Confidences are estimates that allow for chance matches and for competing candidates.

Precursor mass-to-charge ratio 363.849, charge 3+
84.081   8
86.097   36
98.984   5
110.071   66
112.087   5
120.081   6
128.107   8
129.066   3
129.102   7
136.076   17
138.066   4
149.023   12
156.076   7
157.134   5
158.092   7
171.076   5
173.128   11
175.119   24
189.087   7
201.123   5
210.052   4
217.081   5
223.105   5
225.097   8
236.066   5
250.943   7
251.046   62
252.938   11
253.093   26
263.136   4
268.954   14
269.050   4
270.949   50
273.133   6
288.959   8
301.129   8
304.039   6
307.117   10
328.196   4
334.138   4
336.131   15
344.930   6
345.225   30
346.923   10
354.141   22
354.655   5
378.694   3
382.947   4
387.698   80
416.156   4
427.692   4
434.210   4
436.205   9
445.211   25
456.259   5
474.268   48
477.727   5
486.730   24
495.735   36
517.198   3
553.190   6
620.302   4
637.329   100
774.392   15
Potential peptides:
1) VTDHYEGLR [confident, 99%]
Calculated mass: 1088.5251 Da | Cleavages seen: 7 of 8 | Residues the ladder does not order: G7-L8
Interpreted peaks: 175.119 [y1] | 345.225 [y3] | 474.268 [y4] | 637.329 [y5] | 774.392 [y6] | 387.698 [y6^2] | 445.211 [y7^2] | 495.735 [y8^2] | 201.123 [b2] | 158.092 [y1-NH3] | 328.196 [y3-NH3] | 456.259 [y4-H2O] | 620.302 [y5-NH3] | 378.694 [y6-H2O^2] | 436.205 [y7-H2O^2] | 486.730 [y8-H2O^2] | 173.128 [a2] | 189.087 [internal TD-CO] | 217.081 [internal TD] | 225.097 [internal DH-CO] | 253.093 [internal DH] | 273.133 [internal HY-CO] | 301.129 [internal HY] | 336.131 [internal TDH-H2O] | 354.141 [internal TDH] | 416.156 [internal DHY] | 86.097 [immonium L/I] | 110.071 [immonium H] | 112.087 [immonium R-NH3] | 136.076 [immonium Y]

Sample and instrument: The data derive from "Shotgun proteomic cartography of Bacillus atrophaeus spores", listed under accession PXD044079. The sample analysed here came from Bacillus atrophaeus ATCC 9372. Experimental condition: strain: ATCC 9372; material: spores; extract: SDS-PAGE single band, trypsin digest. The protein sample was treated with trypsin for digestion. Measured on Q Exactive HF.